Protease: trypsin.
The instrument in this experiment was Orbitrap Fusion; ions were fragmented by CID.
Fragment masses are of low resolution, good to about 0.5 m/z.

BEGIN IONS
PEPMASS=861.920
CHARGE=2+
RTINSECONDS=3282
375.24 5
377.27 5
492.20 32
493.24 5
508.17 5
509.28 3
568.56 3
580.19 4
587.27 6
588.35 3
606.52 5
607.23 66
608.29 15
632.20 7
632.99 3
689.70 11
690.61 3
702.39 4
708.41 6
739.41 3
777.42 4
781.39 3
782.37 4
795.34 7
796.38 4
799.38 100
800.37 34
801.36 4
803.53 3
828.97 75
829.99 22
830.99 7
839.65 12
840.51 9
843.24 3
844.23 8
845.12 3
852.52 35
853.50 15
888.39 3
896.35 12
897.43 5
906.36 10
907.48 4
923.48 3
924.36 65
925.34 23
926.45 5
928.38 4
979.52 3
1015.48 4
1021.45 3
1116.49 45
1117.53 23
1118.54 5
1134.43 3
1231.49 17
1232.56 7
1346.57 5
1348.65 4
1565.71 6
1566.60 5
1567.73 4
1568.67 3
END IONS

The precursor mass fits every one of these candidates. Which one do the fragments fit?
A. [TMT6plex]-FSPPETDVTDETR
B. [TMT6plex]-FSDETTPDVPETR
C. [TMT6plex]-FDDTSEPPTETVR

Choose C, [TMT6plex]-FDDTSEPPTETVR. Totals of matched b and y ions: 3 for A, 5 for B and 18 for C.

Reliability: 99%
Peak labels: 375.24 -> y3, 377.27 -> b1, 492.20 -> b2, 493.24 -> b2 iso1, 508.17 -> y9 2+, 587.27 -> y5-H2O, 607.23 -> b3, 608.29 -> b3 iso1, 702.39 -> y6, 708.41 -> b4, 777.42 -> b5-H2O, 781.39 -> y7-H2O, 782.37 -> y7-NH3, 795.34 -> b5, 796.38 -> b5 iso1, 799.38 -> y7, 800.37 -> y7 iso1, 852.52 -> p-H2O 2+, 896.35 -> a6, 906.36 -> b6-H2O, 907.48 -> b6-H2O iso1, 924.36 -> b6, 925.34 -> b6 iso1, 928.38 -> y8, 1015.48 -> y9, 1021.45 -> b7, 1116.49 -> y10, 1117.53 -> y10 iso1, 1231.49 -> y11, 1232.56 -> y11 iso1, 1346.57 -> y12, 1348.65 -> b10